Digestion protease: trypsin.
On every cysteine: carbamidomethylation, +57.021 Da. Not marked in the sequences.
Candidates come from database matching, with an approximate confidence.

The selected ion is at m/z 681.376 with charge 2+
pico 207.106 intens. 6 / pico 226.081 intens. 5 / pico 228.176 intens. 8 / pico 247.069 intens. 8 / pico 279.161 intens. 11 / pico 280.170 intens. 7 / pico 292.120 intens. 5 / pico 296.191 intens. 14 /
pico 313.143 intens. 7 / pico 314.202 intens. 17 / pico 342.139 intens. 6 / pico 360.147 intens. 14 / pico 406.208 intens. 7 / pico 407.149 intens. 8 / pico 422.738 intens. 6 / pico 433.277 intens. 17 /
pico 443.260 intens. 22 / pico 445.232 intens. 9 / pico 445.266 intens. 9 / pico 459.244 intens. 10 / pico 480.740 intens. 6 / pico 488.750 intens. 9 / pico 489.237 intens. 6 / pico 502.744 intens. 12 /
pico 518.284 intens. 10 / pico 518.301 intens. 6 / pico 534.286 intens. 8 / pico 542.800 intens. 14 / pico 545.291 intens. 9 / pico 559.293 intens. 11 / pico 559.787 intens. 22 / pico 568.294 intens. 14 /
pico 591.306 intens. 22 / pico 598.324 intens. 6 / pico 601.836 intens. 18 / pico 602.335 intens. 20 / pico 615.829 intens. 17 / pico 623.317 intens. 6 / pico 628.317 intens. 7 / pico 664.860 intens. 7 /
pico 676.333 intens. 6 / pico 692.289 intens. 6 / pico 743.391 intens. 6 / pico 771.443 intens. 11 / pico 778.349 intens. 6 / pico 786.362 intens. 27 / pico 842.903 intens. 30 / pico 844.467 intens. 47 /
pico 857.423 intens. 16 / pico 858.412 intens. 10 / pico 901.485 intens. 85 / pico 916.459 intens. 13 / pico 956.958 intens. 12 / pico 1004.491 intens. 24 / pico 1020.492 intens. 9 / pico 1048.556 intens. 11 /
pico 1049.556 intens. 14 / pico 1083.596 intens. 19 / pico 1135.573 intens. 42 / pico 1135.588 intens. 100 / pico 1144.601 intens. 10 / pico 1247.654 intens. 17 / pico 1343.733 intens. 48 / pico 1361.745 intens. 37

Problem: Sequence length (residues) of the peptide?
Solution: The peptide has 12 residues.

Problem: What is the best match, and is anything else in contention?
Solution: {"IISFGPRPTNFL": "99%"}

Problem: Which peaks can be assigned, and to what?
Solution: {"591.306": "y5", "844.467": "y7 +PR", "422.738": "y7 2+", "901.485": "y8 +G", "1048.556": "y9 +F", "1135.588": "y10 +S", "568.294": "y10 2+", "314.202": "b3 +IIS", "518.301": "b5 +FG", "771.443": "b7 +PR", "1083.596": "b10 +PTN", "615.829": "b11 2+ +F", "559.293": "y10-H2O 2+", "559.787": "y10-NH3 2+", "443.260": "b4-H2O", "1361.745": "parent", "1049.556": "y9 13C"}

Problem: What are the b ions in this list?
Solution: b3, b5, b7, b10 and b11.

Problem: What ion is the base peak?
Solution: The peak at m/z 1135.588 belongs to y10, i.e. the last 10 residues (SFGPRPTNFL), charge 1+.

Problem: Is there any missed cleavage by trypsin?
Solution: There are none.